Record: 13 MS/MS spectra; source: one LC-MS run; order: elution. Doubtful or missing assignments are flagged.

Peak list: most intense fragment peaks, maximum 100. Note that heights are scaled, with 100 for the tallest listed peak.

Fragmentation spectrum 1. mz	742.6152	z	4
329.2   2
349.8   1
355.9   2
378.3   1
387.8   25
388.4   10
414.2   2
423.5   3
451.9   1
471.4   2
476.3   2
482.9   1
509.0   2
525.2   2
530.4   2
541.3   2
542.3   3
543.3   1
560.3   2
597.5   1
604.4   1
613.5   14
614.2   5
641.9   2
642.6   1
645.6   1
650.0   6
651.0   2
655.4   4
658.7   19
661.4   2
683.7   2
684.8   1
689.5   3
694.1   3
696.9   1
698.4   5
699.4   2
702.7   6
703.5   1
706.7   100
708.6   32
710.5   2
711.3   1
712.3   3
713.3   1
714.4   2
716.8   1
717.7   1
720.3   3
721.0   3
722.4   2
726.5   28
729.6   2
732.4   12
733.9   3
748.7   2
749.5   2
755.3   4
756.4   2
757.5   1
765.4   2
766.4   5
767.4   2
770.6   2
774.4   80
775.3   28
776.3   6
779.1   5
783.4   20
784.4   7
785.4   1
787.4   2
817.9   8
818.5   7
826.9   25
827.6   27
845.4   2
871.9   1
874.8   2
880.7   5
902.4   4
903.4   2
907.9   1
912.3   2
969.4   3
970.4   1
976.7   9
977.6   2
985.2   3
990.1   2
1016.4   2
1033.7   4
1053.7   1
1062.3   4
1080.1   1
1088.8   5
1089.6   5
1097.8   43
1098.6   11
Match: (tmt)-GDAGPAGP(ox)K(tmt)GEPGSP(ox)GENGAP(ox)GQM(ox)GPR 60%; else (tmt)-GDAGPAGP(ox)K(tmt)GEPGSP(ox)GENGAP(ox)GQMGP(ox)R 5%
Localization is not certain.
Peak identities (first sequence):
| m/z | ion |
|---|---|
| 329.2 | y3 |
| 661.4 | y6 |
| 774.4 | y7 |
| 387.8 | y7++ |
| 845.4 | y8 |
| 902.4 | y9 |
| 1016.4 | y10 |
| 658.7 | y13++ |
| 779.1 | y16++ |
| 530.4 | b4 |
| 698.4 | b6 |
| 755.3 | b7 |
| 613.5 | b9++ |
| 706.7 | b11++ |
| 783.4 | b13++ |
| 826.9 | b14++ |
| 976.7 | b17++ |
| 1033.7 | b18++ |
| 1062.3 | b19++ |
| 1097.8 | b20++ |
| 699.4 | b6 M+1 |
| 756.4 | b7 M+1 |
| 775.3 | y7 M+1 |
| 903.4 | y9 M+1 |

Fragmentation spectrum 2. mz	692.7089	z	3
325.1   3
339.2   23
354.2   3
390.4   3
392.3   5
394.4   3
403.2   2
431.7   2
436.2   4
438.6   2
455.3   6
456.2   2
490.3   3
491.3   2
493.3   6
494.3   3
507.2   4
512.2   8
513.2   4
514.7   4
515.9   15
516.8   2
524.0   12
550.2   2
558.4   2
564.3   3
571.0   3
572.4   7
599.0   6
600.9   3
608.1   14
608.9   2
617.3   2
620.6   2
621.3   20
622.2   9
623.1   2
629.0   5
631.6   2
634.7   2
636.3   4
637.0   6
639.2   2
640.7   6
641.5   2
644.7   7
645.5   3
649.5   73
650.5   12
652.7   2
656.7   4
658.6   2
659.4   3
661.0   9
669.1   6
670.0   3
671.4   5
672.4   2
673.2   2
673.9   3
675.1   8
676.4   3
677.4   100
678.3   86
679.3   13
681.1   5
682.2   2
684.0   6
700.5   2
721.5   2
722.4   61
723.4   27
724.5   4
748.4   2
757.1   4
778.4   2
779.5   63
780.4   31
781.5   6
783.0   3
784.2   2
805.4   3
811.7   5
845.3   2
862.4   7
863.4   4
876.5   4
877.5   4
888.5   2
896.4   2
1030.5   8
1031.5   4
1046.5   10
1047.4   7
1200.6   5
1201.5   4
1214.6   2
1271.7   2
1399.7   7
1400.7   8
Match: no confident match

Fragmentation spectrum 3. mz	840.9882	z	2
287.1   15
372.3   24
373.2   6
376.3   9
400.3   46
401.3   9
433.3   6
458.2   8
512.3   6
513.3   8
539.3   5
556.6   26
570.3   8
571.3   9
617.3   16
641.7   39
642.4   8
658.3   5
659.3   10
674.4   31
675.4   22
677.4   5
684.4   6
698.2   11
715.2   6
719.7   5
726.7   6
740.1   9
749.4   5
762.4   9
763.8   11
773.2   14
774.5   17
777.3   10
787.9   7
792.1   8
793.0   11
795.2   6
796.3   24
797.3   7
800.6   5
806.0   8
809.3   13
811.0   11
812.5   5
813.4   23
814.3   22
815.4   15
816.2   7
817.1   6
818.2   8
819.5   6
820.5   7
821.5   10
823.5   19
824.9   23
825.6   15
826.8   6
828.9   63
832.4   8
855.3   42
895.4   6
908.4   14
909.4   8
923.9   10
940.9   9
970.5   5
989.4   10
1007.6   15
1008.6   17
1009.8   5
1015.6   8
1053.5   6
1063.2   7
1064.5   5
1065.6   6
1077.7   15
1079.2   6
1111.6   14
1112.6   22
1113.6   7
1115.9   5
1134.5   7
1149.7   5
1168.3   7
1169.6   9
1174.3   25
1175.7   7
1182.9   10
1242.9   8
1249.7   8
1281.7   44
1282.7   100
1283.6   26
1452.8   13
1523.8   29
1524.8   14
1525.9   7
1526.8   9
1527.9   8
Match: (tmt)-GLP(ox)GPP(ox)GAVGP(ox)AGK(tmt) 70%
Peak identities:
| m/z | ion |
|---|---|
| 376.3 | y1 |
| 433.3 | y2 |
| 617.3 | y4 |
| 674.4 | y5 |
| 1111.6 | y10 |
| 1281.7 | y12 |
| 641.7 | y12++ |
| 287.1 | b1 |
| 400.3 | b2 |
| 513.3 | b3 |
| 570.3 | b4 |
| 908.4 | b8 |
| 1007.6 | b9 |
| 1064.5 | b10 |
| 762.4 | b6-H2O |
| 819.5 | b7-H2O |
| 372.3 | a2 |
| 1149.7 | a11 |
| 401.3 | b2 M+1 |
| 909.4 | b8 M+1 |

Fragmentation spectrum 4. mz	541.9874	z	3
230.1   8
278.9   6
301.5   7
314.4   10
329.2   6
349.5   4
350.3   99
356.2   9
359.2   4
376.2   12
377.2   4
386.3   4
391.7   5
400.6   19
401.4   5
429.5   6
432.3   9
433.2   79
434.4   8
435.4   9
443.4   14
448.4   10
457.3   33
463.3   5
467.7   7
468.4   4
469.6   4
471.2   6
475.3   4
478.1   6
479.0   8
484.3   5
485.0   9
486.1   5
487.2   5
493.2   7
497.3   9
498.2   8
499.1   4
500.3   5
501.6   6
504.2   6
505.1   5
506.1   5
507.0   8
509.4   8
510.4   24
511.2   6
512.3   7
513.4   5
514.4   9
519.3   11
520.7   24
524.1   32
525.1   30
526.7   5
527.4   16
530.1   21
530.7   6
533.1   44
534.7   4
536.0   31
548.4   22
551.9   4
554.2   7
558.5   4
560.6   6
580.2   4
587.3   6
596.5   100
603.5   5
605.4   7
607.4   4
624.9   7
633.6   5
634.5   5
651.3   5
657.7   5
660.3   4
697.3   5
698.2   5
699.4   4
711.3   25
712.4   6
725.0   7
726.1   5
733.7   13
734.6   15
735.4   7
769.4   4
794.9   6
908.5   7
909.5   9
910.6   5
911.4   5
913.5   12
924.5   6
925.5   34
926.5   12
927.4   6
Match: (tmt)-RVVDTLYDGK(tmt) 99%
Peak identities:
| m/z | ion |
|---|---|
| 376.2 | y1 |
| 433.2 | y2 |
| 548.4 | y3 |
| 711.3 | y4 |
| 356.2 | y4++ |
| 925.5 | y6 |
| 520.7 | y7++ |
| 386.3 | b1 |
| 350.3 | b4++ |
| 400.6 | b5++ |
| 913.5 | b6 |
| 596.5 | b8++ |
| 448.4 | b6-H2O++ |
| 457.3 | a2 or b6++ |
| 536.0 | p-H2O+++ |
| 377.2 | y1 M+1 |
| 434.4 | y2 M+1 |
| 712.4 | y4 M+1 |
| 926.5 | y6 M+1 |

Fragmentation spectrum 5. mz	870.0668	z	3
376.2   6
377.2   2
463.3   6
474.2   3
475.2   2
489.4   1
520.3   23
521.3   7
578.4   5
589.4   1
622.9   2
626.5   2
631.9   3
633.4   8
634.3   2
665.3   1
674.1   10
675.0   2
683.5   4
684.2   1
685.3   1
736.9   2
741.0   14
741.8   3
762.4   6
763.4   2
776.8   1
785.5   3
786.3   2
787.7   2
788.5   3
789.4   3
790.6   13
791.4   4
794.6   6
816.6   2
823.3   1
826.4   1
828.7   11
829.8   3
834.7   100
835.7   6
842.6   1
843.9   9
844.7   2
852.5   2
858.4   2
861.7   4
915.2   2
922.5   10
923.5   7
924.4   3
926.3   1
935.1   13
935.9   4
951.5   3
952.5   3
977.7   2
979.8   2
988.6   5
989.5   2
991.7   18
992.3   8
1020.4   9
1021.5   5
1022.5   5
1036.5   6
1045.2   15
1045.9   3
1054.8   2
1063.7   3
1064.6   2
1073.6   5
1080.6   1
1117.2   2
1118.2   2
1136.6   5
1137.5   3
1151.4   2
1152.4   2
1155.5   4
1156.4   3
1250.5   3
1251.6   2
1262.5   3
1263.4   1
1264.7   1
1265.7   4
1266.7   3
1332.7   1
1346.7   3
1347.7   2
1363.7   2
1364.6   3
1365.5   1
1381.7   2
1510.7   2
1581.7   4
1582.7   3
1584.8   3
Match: (tmt)-H(ox)TGC(cam)C(cam)GDNDPIDVC(cam)EIGSK(tmt) 65%
Peak identities:
| m/z | ion |
|---|---|
| 376.2 | y1 |
| 463.3 | y2 |
| 520.3 | y3 |
| 633.4 | y4 |
| 762.4 | y5 |
| 922.5 | y6 |
| 1136.6 | y8 |
| 1346.7 | y10 |
| 674.1 | y10++ |
| 788.5 | y12++ |
| 1262.5 | b9 |
| 631.9 | b9++ |
| 736.9 | b11++ |
| 843.9 | b13++ |
| 988.6 | b15++ |
| 1045.2 | b16++ |
| 1073.6 | b17++ |
| 834.7 | b13-H2O++ |
| 377.2 | y1 M+1 |
| 521.3 | y3 M+1 |
| 634.3 | y4 M+1 |
| 763.4 | y5 M+1 |
| 923.5 | y6 M+1 |
| 1137.5 | y8 M+1 |
| 1263.4 | b9 M+1 |
| 1347.7 | y10 M+1 |

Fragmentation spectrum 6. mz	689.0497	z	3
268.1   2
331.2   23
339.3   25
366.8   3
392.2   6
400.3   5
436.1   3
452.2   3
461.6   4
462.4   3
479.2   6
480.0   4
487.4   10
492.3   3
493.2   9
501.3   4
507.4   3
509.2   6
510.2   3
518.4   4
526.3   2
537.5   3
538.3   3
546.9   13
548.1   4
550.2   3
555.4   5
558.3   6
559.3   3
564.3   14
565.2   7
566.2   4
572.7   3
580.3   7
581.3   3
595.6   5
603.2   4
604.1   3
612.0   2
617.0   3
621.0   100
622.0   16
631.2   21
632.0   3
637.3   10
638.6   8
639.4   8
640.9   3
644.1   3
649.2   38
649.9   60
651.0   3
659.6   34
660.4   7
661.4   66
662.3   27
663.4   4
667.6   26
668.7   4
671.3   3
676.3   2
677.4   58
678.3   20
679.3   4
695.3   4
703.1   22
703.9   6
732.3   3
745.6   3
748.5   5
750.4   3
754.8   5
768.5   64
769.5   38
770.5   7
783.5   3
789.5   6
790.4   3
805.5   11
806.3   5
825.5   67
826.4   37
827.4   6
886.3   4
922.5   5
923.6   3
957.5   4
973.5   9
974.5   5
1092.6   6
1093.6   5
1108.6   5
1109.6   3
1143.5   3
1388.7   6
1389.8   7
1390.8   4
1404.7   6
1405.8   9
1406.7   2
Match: (tmt)-GLTGPIGPP(ox)GP(ox)AGAP(ox)GDK(tmt) 65%; else (tmt)-GLTGPIGP(ox)P(ox)GPAGAP(ox)GDK(tmt) 10%
Localization is not certain.
Peak identities (first sequence):
| m/z | ion |
|---|---|
| 661.4 | y4 |
| 331.2 | y4++ |
| 732.3 | y5 |
| 789.5 | y6 |
| 973.5 | y8 |
| 487.4 | y8++ |
| 1143.5 | y10 |
| 621.0 | y11++ |
| 649.2 | y12++ |
| 400.3 | b2 |
| 501.3 | b3 |
| 558.3 | b4 |
| 768.5 | b6 |
| 825.5 | b7 |
| 922.5 | b8 |
| 1092.6 | b10 |
| 546.9 | b10++ |
| 667.6 | b13++ |
| 1404.7 | b14 |
| 703.1 | b14++ |
| 637.3 | b5-H2O |
| 559.3 | b4 M+1 |
| 662.3 | y4 M+1 |
| 769.5 | b6 M+1 |
| 790.4 | y6 M+1 |
| 826.4 | b7 M+1 |
| 923.6 | b8 M+1 |
| 974.5 | y8 M+1 |
| 1093.6 | b10 M+1 |

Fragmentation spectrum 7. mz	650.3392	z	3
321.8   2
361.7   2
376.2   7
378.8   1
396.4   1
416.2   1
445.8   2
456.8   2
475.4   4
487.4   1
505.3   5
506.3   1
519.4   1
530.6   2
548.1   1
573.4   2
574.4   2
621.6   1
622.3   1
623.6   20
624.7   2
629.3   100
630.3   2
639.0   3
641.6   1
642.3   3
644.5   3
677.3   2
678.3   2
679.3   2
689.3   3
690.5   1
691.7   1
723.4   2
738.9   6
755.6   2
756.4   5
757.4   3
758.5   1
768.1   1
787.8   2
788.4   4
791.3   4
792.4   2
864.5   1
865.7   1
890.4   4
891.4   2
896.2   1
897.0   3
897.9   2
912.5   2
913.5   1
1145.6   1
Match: (tmt)-DAPMFVM(ox)GVNHEK(tmt) 99%
Peak identities:
| m/z | ion |
|---|---|
| 376.2 | y1 |
| 505.3 | y2 |
| 642.3 | y3 |
| 756.4 | y4 |
| 791.3 | b5 |
| 890.4 | b6 |
| 506.3 | y2 M+1 |
| 757.4 | y4 M+1 |
| 792.4 | b5 M+1 |
| 891.4 | b6 M+1 |

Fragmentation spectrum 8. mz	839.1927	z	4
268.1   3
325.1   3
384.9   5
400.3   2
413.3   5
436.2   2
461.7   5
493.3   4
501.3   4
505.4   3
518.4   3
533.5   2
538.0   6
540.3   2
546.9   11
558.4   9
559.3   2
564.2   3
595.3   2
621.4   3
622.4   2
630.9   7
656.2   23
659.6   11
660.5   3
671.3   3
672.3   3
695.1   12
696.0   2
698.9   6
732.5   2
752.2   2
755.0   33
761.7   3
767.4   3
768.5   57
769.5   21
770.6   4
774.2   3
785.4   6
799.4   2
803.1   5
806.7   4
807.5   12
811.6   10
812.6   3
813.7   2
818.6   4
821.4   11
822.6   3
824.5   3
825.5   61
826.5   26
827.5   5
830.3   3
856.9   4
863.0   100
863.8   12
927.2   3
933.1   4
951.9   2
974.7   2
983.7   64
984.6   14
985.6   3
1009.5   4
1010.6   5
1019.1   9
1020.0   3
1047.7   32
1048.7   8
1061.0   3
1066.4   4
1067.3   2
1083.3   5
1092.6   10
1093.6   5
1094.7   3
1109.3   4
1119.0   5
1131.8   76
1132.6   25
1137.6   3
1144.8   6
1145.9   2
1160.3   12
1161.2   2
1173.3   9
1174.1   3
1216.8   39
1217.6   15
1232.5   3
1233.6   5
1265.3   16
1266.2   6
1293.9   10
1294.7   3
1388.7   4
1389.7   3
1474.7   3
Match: (tmt)-GLTGPIGPP(ox)GPAGAP(ox)GDK(tmt)GEAGPSGPP(ox)GPTGAR 55%; else (tmt)-GLTGPIGPP(ox)GPAGAP(ox)GDK(tmt)GEAGPSGPPGP(ox)TGAR 10%; else (tmt)-GLTGP(ox)IGPPGPAGAP(ox)GDK(tmt)GEAGPSGPP(ox)GPTGAR 5%
Localization is not certain.
Peak identities (first sequence):
| m/z | ion |
|---|---|
| 671.3 | y7 |
| 1009.5 | y11 |
| 1137.6 | y13 |
| 983.7 | y19++ |
| 656.2 | y19+++ |
| 1019.1 | y20++ |
| 1047.7 | y21++ |
| 1131.8 | y23++ |
| 755.0 | y23+++ |
| 1160.3 | y24++ |
| 1216.8 | y25++ |
| 811.6 | y25+++ |
| 863.0 | y27+++ |
| 400.3 | b2 |
| 1092.6 | b10 |
| 546.9 | b10++ |
| 659.6 | b13++ |
| 695.1 | b14++ |
| 1109.3 | b20++ |
| 1144.8 | b21++ |
| 1173.3 | b22++ |
| 807.5 | b7-H2O |
| 558.4 | b4 or y6 |
| 768.5 | b6 or y8 |
| 825.5 | b7 or y9 |
| 1265.3 | y26++ or b24++ |
| 1293.9 | b25++ or y27++ |
| 1093.6 | b10 M+1 |

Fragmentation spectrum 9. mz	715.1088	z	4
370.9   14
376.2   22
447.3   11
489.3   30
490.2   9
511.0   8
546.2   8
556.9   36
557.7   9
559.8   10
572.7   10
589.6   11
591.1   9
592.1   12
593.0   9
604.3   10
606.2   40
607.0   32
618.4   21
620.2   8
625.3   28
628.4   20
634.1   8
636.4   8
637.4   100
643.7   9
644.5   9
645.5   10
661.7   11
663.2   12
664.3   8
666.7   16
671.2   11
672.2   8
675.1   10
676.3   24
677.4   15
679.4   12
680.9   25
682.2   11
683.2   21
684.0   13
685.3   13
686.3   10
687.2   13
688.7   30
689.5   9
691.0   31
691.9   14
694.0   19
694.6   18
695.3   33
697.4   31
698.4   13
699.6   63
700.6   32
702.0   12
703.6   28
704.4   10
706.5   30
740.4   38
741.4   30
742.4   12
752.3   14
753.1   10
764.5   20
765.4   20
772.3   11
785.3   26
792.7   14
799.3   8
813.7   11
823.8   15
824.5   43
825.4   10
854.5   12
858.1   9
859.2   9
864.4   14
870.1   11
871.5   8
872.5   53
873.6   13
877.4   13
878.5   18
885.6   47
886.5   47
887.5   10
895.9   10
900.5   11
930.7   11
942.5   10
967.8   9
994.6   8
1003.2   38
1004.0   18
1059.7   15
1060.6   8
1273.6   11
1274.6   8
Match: (tmt)-DSGDGVTHNVPIYEGYALPHAIM(ox)R 65%; else (tmt)-DSGDGVTHNVPIYEGYALP(ox)HAIMR 20%; else (tmt)-DSGDGVTHNVPIYEGYALPH(ox)AIMR 15%
Localization is not certain.
Peak identities (first sequence):
| m/z | ion |
|---|---|
| 740.4 | y6 |
| 1273.6 | y11 |
| 637.4 | y11++ |
| 823.8 | y14++ |
| 930.7 | y16++ |
| 489.3 | b3 |
| 604.3 | b4 |
| 556.9 | b9++ |
| 606.2 | b10++ |
| 885.6 | b15++ |
| 967.8 | b16++ |
| 1003.2 | b17++ |
| 1059.7 | b18++ |
| 490.2 | b3 M+1 |
| 1274.6 | y11 M+1 |

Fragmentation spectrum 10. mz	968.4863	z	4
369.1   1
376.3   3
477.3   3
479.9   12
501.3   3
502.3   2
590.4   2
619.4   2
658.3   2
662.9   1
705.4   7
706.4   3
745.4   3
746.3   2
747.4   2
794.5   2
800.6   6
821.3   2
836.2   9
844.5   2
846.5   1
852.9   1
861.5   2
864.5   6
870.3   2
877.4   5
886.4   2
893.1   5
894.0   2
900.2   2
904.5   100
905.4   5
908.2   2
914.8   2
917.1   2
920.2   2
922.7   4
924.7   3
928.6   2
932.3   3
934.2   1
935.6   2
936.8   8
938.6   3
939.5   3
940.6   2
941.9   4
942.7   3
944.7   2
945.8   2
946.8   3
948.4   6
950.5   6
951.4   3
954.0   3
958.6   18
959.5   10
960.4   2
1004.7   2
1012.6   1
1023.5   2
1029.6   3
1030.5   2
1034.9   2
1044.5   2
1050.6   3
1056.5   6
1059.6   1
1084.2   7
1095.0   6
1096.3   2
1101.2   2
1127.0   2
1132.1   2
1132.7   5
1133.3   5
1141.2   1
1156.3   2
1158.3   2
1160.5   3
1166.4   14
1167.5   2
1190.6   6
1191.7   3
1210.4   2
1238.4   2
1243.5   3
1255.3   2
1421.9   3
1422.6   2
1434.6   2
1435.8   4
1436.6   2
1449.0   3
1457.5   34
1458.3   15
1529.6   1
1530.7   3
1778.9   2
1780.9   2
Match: K(tmt)NHEEELQSFQAGGPGEVNVEM(ox)DAAPGVDLTK(tmt) 55%; else (tmt)-KNHEEELQSFQAGGPGEVNVEM(ox)DAAPGVDLTK(tmt) 45%
Localization is not certain.
Peak identities (first sequence):
| m/z | ion |
|---|---|
| 376.3 | y1 |
| 477.3 | y2 |
| 590.4 | y3 |
| 705.4 | y4 |
| 958.6 | y7 |
| 479.9 | y7++ |
| 1029.6 | y8 |
| 619.4 | b8++ |
| 800.6 | b11++ |
| 836.2 | b12++ |
| 864.5 | b13++ |
| 893.1 | b14++ |
| 1084.2 | b18++ |
| 1190.6 | b20++ |
| 1421.9 | b24++ |
| 1457.5 | b25++ |
| 706.4 | y4 M+1 |
| 959.5 | y7 M+1 |
| 1030.5 | y8 M+1 |

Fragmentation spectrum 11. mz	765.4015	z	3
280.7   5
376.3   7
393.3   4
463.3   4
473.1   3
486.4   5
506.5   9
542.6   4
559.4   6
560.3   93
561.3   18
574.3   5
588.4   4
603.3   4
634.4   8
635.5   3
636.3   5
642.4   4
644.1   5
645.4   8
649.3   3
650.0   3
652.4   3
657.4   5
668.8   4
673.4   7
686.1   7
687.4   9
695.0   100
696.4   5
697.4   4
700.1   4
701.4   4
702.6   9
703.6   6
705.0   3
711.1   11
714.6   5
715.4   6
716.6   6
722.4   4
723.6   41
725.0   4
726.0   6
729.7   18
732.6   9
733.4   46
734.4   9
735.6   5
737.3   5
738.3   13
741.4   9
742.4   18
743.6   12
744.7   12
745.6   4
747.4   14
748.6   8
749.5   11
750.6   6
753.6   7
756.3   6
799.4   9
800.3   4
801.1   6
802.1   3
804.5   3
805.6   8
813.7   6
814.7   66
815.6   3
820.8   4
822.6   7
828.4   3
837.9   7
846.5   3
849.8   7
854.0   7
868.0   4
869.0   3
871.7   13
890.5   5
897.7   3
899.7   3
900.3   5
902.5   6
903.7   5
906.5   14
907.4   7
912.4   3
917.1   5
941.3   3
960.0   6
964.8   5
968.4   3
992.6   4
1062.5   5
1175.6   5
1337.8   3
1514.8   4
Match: not identified

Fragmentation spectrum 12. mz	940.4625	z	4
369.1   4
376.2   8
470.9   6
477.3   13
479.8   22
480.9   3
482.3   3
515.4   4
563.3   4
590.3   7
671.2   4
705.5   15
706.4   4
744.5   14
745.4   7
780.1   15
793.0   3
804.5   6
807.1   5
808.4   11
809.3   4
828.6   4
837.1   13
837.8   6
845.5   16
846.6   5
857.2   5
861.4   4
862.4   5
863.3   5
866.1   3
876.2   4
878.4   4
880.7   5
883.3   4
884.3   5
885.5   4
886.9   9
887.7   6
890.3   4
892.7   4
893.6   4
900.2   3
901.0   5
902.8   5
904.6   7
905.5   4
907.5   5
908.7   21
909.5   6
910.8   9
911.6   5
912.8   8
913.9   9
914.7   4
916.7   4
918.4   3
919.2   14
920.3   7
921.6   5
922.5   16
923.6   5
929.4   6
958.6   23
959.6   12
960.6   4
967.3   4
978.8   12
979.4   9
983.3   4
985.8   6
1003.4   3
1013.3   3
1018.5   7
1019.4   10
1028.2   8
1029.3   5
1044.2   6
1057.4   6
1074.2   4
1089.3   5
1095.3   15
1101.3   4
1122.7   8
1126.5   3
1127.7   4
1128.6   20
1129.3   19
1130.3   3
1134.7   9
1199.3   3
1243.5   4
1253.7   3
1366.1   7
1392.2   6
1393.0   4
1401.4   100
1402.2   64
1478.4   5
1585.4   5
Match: (tmt)-NH(ox)EEELQSFQAGGPGEVNVEM(ox)DAAPGVDLTK(tmt) 65%
Peak identities:
| m/z | ion |
|---|---|
| 376.2 | y1 |
| 477.3 | y2 |
| 590.3 | y3 |
| 705.5 | y4 |
| 804.5 | y5 |
| 958.6 | y7 |
| 479.8 | y7++ |
| 1044.2 | y18++ |
| 1101.3 | y20++ |
| 744.5 | b10++ |
| 780.1 | b11++ |
| 808.4 | b12++ |
| 837.1 | b13++ |
| 913.9 | b15++ |
| 978.8 | b16++ |
| 1028.2 | b17++ |
| 1134.7 | b19++ |
| 1401.4 | b24++ |
| 979.4 | b6-H2O |
| 1019.4 | b17-H2O++ or b17-NH3++ |
| 706.4 | y4 M+1 |
| 959.6 | y7 M+1 |

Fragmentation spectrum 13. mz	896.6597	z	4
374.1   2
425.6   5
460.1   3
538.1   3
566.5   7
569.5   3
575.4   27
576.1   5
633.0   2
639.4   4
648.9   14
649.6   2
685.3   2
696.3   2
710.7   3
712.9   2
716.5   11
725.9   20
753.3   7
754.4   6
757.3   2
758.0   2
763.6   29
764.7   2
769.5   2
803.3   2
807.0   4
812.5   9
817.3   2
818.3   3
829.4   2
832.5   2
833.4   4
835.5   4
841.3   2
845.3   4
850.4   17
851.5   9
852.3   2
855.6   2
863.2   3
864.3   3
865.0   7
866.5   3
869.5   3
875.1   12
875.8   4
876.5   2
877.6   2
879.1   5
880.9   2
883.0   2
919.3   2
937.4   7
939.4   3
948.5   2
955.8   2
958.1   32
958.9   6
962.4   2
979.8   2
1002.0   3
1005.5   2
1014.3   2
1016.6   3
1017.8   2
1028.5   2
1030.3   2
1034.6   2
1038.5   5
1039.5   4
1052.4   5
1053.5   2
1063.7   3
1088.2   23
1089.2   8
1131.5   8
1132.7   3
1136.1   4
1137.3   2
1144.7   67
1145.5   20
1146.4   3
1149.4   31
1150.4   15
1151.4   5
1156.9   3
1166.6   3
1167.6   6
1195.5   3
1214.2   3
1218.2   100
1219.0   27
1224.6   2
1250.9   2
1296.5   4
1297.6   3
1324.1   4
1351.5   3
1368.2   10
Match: unassigned

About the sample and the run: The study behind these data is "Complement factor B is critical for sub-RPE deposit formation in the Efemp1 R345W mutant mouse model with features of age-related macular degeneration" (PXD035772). The sample analysed here came from Mus musculus. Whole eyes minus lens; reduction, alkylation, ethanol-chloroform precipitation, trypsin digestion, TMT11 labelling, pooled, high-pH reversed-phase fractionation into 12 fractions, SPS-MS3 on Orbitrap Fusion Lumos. Protein cleavage by trypsin. Fragmentation: CID; instrument: Orbitrap Fusion Lumos. Fragments were measured at unit resolution, so match them within 0.5 m/z.